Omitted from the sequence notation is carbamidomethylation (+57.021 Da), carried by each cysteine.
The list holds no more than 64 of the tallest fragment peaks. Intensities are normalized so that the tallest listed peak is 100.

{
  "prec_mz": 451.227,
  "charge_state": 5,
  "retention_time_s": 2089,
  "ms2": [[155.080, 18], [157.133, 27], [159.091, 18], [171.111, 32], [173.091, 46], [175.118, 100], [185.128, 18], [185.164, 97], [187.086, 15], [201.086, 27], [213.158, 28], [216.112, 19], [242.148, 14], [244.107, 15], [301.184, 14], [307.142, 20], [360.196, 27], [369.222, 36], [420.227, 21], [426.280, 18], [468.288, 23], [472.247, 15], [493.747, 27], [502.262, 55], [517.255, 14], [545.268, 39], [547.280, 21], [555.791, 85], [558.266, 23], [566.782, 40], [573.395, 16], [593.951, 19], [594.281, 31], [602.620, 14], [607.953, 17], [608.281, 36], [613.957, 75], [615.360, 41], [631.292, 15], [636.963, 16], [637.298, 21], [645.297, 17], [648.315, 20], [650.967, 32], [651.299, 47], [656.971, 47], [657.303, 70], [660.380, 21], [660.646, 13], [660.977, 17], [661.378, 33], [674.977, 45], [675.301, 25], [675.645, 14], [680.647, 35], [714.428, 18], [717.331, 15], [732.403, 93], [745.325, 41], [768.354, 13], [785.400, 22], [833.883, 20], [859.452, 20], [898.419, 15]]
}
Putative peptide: VLAEMREQYEAMAERNRR
Certainty: 90%
Runners-up: n/a
PTMs: none
Calculated monoisotopic mass: 2251.0950 Da
Share of listed intensity explained: 34%
Backbone bonds with an ion: 8 of 17
From protein: Keratin, type I cytoskeletal 13 (KRT13, P13646)
Species: Homo sapiens
Peak labels: y(1) 175.118 | a(2) 185.164 | b(2) 213.158 | y(4)++ 301.184 | y(8)-NH3++ 493.747 | y(8)++ 502.262 | y(9)-NH3++ 558.266 | y(9)++ 566.782 | y(14)+++ 613.957 | y(10)++ 648.315 | y(15)+++ 656.971 | y(15)+++ 13C 657.303 | y(16)+++ 680.647 | b(12)-H2O++ 717.331 | y(12)-NH3++ 768.354

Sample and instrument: The sample was sourced from Homo sapiens. Conditions of this sample: material: urine; method: MStern blot, Q Exactive, 75 min gradient, DDA. Protein digestion was performed with trypsin. Ions fragmented via HCD.